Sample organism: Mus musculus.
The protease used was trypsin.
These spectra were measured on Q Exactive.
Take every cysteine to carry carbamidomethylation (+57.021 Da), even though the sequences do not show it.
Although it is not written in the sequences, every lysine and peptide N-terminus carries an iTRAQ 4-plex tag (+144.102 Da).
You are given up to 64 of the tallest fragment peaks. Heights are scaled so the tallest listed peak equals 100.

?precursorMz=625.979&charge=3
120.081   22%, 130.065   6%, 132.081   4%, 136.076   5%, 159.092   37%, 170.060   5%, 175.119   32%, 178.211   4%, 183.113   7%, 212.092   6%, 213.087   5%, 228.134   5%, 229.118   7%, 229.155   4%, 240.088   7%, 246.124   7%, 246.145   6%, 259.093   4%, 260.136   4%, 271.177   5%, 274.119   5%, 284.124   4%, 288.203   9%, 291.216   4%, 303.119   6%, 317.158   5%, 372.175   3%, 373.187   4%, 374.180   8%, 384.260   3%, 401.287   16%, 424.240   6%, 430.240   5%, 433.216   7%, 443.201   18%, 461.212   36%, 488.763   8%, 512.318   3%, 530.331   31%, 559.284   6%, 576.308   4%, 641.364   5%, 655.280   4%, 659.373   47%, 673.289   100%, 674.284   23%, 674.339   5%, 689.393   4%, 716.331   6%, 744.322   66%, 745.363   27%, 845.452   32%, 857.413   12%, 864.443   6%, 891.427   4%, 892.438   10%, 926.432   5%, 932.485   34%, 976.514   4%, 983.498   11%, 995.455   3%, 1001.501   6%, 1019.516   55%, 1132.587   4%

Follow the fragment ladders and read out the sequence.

With a charge of 3+, the precursor at m/z 625.979 amounts to 1874.915 Da as a neutral molecule.

The y-ion series, read from the C-terminus, with a start of 19.018 (water plus a proton):
y1 175.119: +156.101 = R
y2 288.203: +113.084 = L/I
y3 401.287: +113.084 = L/I
y4 530.331: +129.044 = E
y5 659.373: +129.042 = E
y6 845.452: +186.079 = W
y7 932.485: +87.033 = S
y8 1019.516: +87.031 = S
The gap from the last y ion to the whole peptide (MH+) is 856.41, which corresponds to an unresolved gap

b ladder from the N-terminus, baseline proton = 1.007:
b1 260.136: +259.129 = D with the terminal +144.10
b2 374.180: +114.044 = N
b3 461.212: +87.032 = S
b5 673.289: +212.077 = a gap, perhaps D + P
b6 744.322: +71.033 = A
b7 857.413: +113.091 = L/I

Result: DNS<212.077>ALSSWEELLR, incomplete where a mass is shown. Any L could be I.

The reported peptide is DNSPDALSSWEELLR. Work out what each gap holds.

PD accounts for the 212.077 gap (calc. 212.080).
Calculated mass 1874.913 Da; observed 1874.915 Da.

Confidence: 99%
Fragment assignments: 159.09 [imm(W)], 175.12 [y1+], 213.09 [PD internal], 246.12 [SW-CO internal], 259.09 [EE internal], 260.14 [b1+], 271.18 [y2-NH3+], 274.12 [SW internal], 284.12 [PDA internal], 288.20 [y2+], 372.18 [EEL internal], 374.18 [b2+], 384.26 [y3-NH3+], 401.29 [y3+], 433.22 [a3+], 443.20 [b3-H2O+], 461.21 [b3+], 512.32 [y4-H2O+], 530.33 [y4+], 641.36 [y5-H2O+], 655.28 [b5-H2O+], 659.37 [y5+], 673.29 [b5+], 716.33 [a6+], 744.32 [b6+], 845.45 [y6+], 857.41 [b7+], 926.43 [b8-H2O+], 932.49 [y7+], 1001.50 [y8-H2O+], 1019.52 [y8+]